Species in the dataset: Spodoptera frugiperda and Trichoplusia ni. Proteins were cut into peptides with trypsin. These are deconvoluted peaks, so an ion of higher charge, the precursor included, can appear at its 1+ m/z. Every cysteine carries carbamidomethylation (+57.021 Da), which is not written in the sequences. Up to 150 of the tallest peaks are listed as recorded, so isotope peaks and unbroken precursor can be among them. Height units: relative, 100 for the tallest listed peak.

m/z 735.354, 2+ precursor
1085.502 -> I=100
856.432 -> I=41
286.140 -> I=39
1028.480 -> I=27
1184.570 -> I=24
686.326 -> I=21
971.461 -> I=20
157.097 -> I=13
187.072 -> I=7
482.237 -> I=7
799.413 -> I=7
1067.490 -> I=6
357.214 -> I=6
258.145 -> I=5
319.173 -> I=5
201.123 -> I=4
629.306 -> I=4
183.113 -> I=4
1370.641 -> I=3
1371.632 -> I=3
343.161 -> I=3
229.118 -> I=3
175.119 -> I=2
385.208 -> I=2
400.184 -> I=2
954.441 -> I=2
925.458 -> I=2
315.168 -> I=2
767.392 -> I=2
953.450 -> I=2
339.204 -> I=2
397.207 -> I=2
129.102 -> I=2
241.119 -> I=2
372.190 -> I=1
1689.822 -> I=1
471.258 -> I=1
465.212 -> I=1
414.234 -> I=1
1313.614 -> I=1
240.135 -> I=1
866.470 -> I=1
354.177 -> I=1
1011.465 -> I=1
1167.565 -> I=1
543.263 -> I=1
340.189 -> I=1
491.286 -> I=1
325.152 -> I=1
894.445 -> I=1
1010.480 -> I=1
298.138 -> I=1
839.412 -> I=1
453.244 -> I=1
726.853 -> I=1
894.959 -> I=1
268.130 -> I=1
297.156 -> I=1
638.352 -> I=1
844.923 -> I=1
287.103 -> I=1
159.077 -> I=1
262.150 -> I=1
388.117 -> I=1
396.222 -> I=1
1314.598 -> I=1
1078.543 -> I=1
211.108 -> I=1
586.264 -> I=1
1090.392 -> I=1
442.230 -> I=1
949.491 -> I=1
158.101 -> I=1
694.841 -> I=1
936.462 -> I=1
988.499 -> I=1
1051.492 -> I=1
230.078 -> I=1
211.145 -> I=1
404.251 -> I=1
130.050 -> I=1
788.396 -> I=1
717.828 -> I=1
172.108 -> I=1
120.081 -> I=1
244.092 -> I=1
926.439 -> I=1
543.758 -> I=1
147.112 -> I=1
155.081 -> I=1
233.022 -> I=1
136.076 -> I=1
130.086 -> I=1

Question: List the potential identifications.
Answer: VGEVGGN(+0.98)GLGFYGSR - 99%

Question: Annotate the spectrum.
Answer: 120.081 = imm. F | 129.102 = a2 | 136.076 = imm. Y | 157.097 = b2 | 158.101 = b2 13C | 159.077 = internal GE-28 | 175.119 = y1 | 187.072 = internal GE | 201.123 = internal EV-28 | 211.108 = internal EV-18 | 229.118 = internal EV | 230.078 = internal GGN(+0.98) | 258.145 = a3 | 262.150 = y2 | 268.130 = b3-18 | 286.140 = b3 | 319.173 = y3 | 343.161 = internal GEVG | 357.214 = a4 | 385.208 = b4 | 414.234 = a5 | 442.230 = b5 | 465.212 = y4-17 | 482.237 = y4 | 629.306 = y5 | 686.326 = y6 | 799.413 = y7 | 839.412 = y8-17 | 856.432 = y8 | 953.450 = y9-18 | 954.441 = y9-17 | 971.461 = y9 | 1010.480 = y10-18 | 1028.480 = y10 | 1067.490 = y11-18 | 1085.502 = y11 | 1184.570 = y12 | 1313.614 = y13 | 1370.641 = y14

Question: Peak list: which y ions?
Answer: y1, y2, y3, y4, y5, y6, y7, y8, y9, y10, y11, y12, y13 and y14.

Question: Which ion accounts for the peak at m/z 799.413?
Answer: m/z 799.413 = y7; the last 7 residues (LGFYGSR), charge 1+.

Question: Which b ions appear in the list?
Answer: b2, b3, b4 and b5.